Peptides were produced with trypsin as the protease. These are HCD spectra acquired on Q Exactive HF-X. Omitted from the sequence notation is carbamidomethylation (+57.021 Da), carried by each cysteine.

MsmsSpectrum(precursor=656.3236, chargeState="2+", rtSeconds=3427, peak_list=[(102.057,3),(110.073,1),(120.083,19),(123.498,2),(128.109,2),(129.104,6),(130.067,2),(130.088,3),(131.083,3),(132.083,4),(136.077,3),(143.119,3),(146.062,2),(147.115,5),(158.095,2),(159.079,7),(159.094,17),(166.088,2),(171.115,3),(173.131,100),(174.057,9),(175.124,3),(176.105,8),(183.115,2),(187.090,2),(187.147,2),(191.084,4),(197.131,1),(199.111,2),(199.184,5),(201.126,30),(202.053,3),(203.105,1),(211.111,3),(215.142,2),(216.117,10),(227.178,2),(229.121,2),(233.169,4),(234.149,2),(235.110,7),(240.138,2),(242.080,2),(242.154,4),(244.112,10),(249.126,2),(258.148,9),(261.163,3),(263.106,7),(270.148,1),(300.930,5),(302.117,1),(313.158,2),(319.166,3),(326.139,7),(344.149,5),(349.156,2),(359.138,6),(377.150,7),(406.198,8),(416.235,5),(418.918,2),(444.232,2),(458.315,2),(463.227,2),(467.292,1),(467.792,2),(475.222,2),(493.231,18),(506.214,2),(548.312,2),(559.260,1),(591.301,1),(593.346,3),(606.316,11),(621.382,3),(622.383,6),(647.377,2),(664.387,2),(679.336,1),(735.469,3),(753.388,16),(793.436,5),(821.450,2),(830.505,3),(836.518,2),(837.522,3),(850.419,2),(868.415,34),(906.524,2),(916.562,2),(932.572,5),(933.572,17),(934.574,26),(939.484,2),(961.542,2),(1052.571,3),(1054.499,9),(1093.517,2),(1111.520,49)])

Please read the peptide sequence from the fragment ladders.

In neutral form, the 2+ precursor at m/z 656.3236 has a mass of 1310.633 Da.

y ions, from the C-terminus, starting at water plus a proton (19.018):
y1 147.115: +128.097 = K
y3 319.166: +172.051 = a mass that would fit D + G
y4 406.198: +87.032 = S
y5 493.231: +87.033 = S
y6 606.316: +113.085 = L/I
y7 753.388: +147.072 = F
y8 868.415: +115.027 = D
y9 1054.499: +186.084 = W
y10 1111.520: +57.021 = G
Last y -> MH+ (whole peptide): 200.12 = a mass that would fit L/I + S, or T + V

b-ion ladder, read starting at the N-terminus, from a single proton (1.007):
b2 201.126: +200.119 = a mass that would fit L/I + S, or T + V
b3 258.148: +57.022 = G
b4 444.232: +186.084 = W
b5 559.260: +115.028 = D

What the steps support is {200.119}GWDFLSS{172.051}K; they leave the rest open. L = Leu or Ile.

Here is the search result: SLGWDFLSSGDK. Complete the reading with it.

- SL: calculated 200.116, observed 200.119
- GD: calculated 172.048, observed 172.051
Total: 1310.614 Da calculated, 1310.633 Da from the precursor.

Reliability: secure
Peak assignments:
* 120.08 = imm. F
* 129.10 = y1-H2O
* 130.09 = y1-NH3
* 143.12 = int. LG-CO
* 147.12 = y1
* 159.09 = imm. W
* 171.12 = int. LG
* 173.13 = a2
* 183.12 = b2-H2O
* 201.13 = b2
* 216.12 = int. GW-CO
* 233.17 = int. FL-CO
* 235.11 = int. DF-CO
* 240.14 = b3-H2O
* 244.11 = int. GW
* 258.15 = b3
* 261.16 = int. FL
* 263.11 = int. DF
* 302.12 = int. WD
* 319.17 = y3
* 359.14 = int. GWD
* 406.20 = y4
* 416.24 = a4
* 444.23 = b4
* 463.23 = int. DFLS
* 475.22 = y5-H2O
* 493.23 = y5
* 506.21 = int. GWDF
* 559.26 = b5
* 606.32 = y6
* 753.39 = y7
* 868.42 = y8
* 1054.50 = y9
* 1093.52 = y10-H2O
* 1111.52 = y10
Another precursor seems to contribute: HAASLIAELTGGTVVSGVASK (3+), giving y2 234.15, y6 548.31, b6 593.35, y7 647.38, b7 664.39, b8 793.44, y11 961.54